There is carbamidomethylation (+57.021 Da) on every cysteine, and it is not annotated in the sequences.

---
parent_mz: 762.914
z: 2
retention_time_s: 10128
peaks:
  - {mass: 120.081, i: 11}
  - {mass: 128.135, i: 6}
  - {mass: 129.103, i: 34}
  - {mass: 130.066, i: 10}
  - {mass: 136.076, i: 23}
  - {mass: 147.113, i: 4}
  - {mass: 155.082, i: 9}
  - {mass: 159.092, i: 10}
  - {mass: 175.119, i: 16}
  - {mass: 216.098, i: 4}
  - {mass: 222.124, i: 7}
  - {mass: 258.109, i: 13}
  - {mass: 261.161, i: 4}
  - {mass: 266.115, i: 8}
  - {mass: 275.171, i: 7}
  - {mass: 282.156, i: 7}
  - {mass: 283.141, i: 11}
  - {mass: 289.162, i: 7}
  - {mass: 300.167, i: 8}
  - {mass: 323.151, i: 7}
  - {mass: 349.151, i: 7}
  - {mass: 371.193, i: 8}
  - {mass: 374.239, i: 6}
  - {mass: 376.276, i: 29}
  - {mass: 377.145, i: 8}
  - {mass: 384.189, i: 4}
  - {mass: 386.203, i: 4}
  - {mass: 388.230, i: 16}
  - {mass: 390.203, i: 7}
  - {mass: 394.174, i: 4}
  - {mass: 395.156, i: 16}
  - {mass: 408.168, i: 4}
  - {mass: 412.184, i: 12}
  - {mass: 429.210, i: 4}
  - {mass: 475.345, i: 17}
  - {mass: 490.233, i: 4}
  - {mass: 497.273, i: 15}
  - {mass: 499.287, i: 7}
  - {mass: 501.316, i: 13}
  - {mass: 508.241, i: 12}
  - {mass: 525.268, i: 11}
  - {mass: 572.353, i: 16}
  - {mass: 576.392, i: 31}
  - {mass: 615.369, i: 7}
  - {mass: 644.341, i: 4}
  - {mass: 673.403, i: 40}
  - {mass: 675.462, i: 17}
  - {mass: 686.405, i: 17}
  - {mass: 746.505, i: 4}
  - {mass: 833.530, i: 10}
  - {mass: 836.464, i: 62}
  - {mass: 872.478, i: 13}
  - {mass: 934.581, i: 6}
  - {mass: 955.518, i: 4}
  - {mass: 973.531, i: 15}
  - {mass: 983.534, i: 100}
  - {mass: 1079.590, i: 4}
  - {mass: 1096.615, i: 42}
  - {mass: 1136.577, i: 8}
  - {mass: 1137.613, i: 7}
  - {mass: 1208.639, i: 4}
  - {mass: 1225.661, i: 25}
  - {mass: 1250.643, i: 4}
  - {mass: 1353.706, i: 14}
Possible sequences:
* [Carbamyl]-KQEIFYTAIVNR [99%]
Mods: carbamylation on the N-terminus
Chemical formula: C69H109N19O20
Theoretical neutral mass: 1523.8096 Da
Share of listed intensity explained: 55%
Source protein: Lymphoid-specific helicase (HELLS, Q9NRZ9)
Residues: 475-486
Protein's organism: Homo sapiens
Precursor neutral mass: 1523.813 Da
Residues the ladder does not order: none
Labelled peaks: 120.08 [imm F], 136.08 [imm Y], 175.12 [y1], 258.11 [int QE], 261.16 [int IF], 282.16 [b2-H2O], 283.14 [b2-NH3], 289.16 [y2], 300.17 [b2], 371.19 [int QEI], 388.23 [y3], 390.20 [int EIF], 412.18 [b3-NH3], 429.21 [b3], 501.32 [y4], 525.27 [b4-NH3], 572.35 [y5], 673.40 [y6], 836.46 [y7], 983.53 [y8], 1079.59 [y9-NH3], 1096.62 [y9], 1208.64 [y10-NH3], 1225.66 [y10], 1353.71 [y11]

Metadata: Sample from Homo sapiens. Sample conditions: strain: HEK293T; material: cells; method: Q Exactive, data-dependent MS/MS. Digestion: trypsin. Precursors were fragmented using HCD.